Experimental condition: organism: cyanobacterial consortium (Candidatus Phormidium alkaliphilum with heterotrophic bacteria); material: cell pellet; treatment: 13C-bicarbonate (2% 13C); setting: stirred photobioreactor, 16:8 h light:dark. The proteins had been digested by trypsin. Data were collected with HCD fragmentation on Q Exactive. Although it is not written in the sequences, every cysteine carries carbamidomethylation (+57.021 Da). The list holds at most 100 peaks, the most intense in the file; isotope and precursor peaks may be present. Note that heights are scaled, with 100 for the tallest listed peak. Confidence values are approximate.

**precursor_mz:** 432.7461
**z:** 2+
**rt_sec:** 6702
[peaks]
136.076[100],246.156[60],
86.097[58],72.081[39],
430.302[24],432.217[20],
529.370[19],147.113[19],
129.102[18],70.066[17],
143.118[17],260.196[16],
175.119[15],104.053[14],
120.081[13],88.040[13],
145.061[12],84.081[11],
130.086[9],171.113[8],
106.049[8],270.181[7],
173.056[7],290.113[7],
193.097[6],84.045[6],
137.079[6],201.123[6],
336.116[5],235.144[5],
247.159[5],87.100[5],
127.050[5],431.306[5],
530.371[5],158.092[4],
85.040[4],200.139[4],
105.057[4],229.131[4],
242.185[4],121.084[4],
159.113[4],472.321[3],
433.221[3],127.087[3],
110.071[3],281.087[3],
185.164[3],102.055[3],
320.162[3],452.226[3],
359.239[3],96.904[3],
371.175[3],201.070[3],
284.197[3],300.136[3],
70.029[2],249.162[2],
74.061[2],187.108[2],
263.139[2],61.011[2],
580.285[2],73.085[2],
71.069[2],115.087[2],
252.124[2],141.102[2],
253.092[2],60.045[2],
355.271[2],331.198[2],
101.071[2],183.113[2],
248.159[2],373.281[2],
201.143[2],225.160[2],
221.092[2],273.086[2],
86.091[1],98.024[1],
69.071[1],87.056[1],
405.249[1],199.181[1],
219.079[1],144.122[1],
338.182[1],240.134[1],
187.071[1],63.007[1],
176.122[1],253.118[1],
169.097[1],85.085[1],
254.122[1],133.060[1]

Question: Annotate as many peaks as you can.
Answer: 136.076 -> immonium Y; 86.097 -> immonium L/I; 72.081 -> immonium V; 430.302 -> y4; 529.370 -> y5; 147.113 -> y1; 129.102 -> y1-H2O; 143.118 -> int GI-CO; 260.196 -> y2; 88.040 -> a1; 145.061 -> a2; 84.081 -> immonium K-NH3; 130.086 -> y1-NH3; 171.113 -> int GI; 270.181 -> int VGI; 173.056 -> b2; 193.097 -> int GY-CO; 137.079 -> immonium Y isotope; 336.116 -> b3; 235.144 -> int YV-CO; 87.100 -> immonium L/I isotope; 431.306 -> y4 isotope; 530.371 -> y5 isotope; 242.185 -> y2-H2O; 320.162 -> int GYV; 284.197 -> int GIL; 263.139 -> int YV; 73.085 -> immonium V isotope; 355.271 -> y3-H2O; 373.281 -> y3; 221.092 -> int GY; 144.122 -> int GI-CO isotope; 85.085 -> immonium K-NH3 isotope

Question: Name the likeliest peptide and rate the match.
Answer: DGYVGILK (0.99)